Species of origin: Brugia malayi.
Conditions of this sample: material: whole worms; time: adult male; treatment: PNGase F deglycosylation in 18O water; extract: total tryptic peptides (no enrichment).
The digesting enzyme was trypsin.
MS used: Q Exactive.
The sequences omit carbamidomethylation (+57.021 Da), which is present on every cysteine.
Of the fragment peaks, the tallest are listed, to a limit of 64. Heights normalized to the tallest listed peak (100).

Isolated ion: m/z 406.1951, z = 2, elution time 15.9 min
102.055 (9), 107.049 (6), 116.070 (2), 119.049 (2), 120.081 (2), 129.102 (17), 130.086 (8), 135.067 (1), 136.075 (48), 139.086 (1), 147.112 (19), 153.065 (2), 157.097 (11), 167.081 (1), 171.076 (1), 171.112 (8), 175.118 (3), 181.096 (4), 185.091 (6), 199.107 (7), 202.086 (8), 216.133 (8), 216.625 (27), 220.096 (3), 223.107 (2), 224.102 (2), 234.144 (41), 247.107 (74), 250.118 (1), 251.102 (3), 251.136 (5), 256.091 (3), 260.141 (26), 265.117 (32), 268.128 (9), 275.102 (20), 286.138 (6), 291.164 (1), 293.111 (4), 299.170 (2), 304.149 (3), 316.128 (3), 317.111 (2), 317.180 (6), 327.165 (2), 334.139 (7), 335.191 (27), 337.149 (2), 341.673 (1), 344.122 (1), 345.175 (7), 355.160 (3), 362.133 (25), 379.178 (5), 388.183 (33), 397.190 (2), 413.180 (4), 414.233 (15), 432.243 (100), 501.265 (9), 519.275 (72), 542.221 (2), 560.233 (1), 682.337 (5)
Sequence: EYSPTSK - 99%
Theoretical neutral mass: 810.3759 Da
Matched intensity: 76%
Bonds covered: 6 of 6
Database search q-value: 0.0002
Taxon: Brugia malayi
Precursor neutral mass: 810.376 Da
Assigned peaks: a1+ = 102.055, y1-H2O+ = 129.102, y1-NH3+ = 130.086, Imm-Y = 136.075, y1+ = 147.112, int SP-CO = 157.097, int SP-H2O = 167.081, int PT-CO = 171.112, int PT-H2O = 181.096, int SP = 185.091, int PT = 199.107, y2-H2O+ = 216.133, y4++ = 216.625, int YS-CO = 223.107, y2+ = 234.144, int YS = 251.102, y5-H2O++ = 251.136, y5++ = 260.141, a2+ = 265.117, int SPT-H2O = 268.128, b2-H2O+ = 275.102, int SPT = 286.138, b2+ = 293.111, y3-H2O+ = 317.180, y3+ = 335.191, y6++ = 341.673, b3-H2O+ = 362.133, precursor-H2O++ = 397.190, y4-H2O+ = 414.233, y4+ = 432.243, y5-H2O+ = 501.265, y5+ = 519.275, b5-H2O+ = 560.233, y6+ = 682.337